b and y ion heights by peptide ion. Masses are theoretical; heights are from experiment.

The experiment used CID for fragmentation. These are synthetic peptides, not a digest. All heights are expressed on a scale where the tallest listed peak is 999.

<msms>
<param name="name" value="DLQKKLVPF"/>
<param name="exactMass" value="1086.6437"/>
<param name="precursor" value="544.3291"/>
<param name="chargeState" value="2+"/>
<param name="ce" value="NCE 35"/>
<mzs>229.1183 263.1390 357.1768 362.2074 413.2633 430.2737 461.7896 485.2718 486.8157 603.3865 613.3668 726.4509 731.4814 825.5193 859.5400</mzs>
<intensities>40 719 20 40 20 30 30 20 230 40 40 80 90 999 40</intensities>
<annotation>"b2+" "y2+" "b3+" "y3+" "b7++" "y7++" "b8++" "b4+" "y8++" "y5+" "b5+" "b6+" "y6+" "b7+" "y7+"</annotation>
</msms>

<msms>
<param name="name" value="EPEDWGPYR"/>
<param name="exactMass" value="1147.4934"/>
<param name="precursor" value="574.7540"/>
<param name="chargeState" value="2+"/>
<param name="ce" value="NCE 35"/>
<mzs>175.1190 338.1823 435.2350 461.7063 492.2565 678.3358 793.3628</mzs>
<intensities>10 40 170 30 999 120 60</intensities>
<annotation>"y1+" "y2+" "y3+" "y7++" "y4+" "y5+" "y6+"</annotation>
</msms>

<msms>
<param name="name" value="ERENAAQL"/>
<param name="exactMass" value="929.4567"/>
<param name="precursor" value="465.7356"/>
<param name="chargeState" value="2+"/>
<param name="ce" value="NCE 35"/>
<mzs>132.1019 260.1605 286.1510 331.1976 336.1590 400.1883 401.2143 402.2347 415.1936 529.2365 600.2736 645.3203 671.3107 799.3693 801.4213</mzs>
<intensities>10 150 30 70 100 999 310 30 20 30 120 20 330 270 20</intensities>
<annotation>"y1+" "y2+" "b2+" "y3+" "b6++" "b7++" "y7++" "y4+" "b3+" "b4+" "b5+" "y6+" "b6+" "b7+" "y7+"</annotation>
</msms>

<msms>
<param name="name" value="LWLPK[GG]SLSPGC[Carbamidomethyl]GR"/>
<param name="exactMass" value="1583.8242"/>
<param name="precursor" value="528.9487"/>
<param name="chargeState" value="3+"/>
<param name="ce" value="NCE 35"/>
<mzs>273.6263 300.1707 317.1423 413.2547 420.2423 449.1925 476.7844 510.3075 520.3004 546.2453 586.7957 633.2773 643.3377 736.3774 952.5615 1039.5935</mzs>
<intensities>130 300 40 230 50 50 40 999 50 230 659 120 440 70 10 30</intensities>
<annotation>"y5++" "b2+" "y6++" "b3+" "b6++" "y4+" "b7++" "b4+" "b8++" "y5+" "y10++" "y6+" "y11++" "y12++" "b7+" "b8+"</annotation>
</msms>

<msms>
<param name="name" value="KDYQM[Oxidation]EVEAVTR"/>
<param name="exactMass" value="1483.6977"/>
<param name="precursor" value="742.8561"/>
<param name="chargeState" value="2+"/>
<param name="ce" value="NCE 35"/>
<mzs>244.1292 276.1666 337.6952 375.2350 402.2165 407.1925 446.2722 455.7024 520.2237 535.2511 539.7635 555.7422 575.3148 621.2952 655.8003 674.3832 678.8087 682.2865 803.4258 811.3291 910.3975 950.4612 1039.4401 1078.5198 1110.4772 1209.5457 1241.5830 1310.5933 1356.6100</mzs>
<intensities>118 247 71 200 24 223 999 35 24 82 71 35 811 141 24 858 59 106 964 176 188 799 411 317 141 223 576 106 787</intensities>
<annotation>"b2+" "y2+" "y6++" "y3+" "y7++" "b3+" "y4+" "b7++" "b8++" "b4+" "y9++" "b9++" "y5+" "y10++" "b11++" "y6+" "y11++" "b5+" "y7+" "b6+" "b7+" "y8+" "b8+" "y9+" "b9+" "b10+" "y10+" "b11+" "y11+"</annotation>
</msms>

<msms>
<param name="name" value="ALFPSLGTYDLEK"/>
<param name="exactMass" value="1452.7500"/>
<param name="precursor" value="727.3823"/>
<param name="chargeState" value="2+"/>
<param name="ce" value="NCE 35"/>
<mzs>332.1969 389.2395 504.2664 561.7875 629.3657 635.3217 667.3297 686.3872 768.3774 787.4349 825.3989 938.4829 1025.5150 1122.5677 1269.6361 1307.6519</mzs>
<intensities>100 10 20 789 120 999 20 20 40 10 270 50 60 779 50 20</intensities>
<annotation>"b3+" "y3+" "y4+" "y10++" "b6+" "y11++" "y5+" "b7+" "y6+" "b8+" "y7+" "y8+" "y9+" "y10+" "y11+" "b12+"</annotation>
</msms>

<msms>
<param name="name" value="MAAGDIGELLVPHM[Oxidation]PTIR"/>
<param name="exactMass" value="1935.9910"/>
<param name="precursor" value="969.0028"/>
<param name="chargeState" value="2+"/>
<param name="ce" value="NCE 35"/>
<mzs>486.3035 559.2545 596.8472 633.3389 661.3685 689.8792 745.3185 746.4213 770.3978 774.8811 803.9347 832.4454 858.4026 867.4506 881.9470 903.4825 971.4866 1070.5551 1079.6030 1192.6871 1304.6667 1321.7296 1378.7511 1451.7021 1548.7549 1762.8866</mzs>
<intensities>70 10 10 30 20 20 30 80 30 30 240 20 70 999 10 80 10 230 80 40 20 20 40 40 20 30</intensities>
<annotation>"y4+" "b6+" "y10++" "y5+" "y11++" "y12++" "b8+" "y13++" "y6+" "b15++" "y14++" "y15++" "b9+" "y7+" "b17++" "y17++" "b10+" "b11+" "y9+" "y10+" "b13+" "y11+" "y12+" "b14+" "b15+" "b17+"</annotation>
</msms>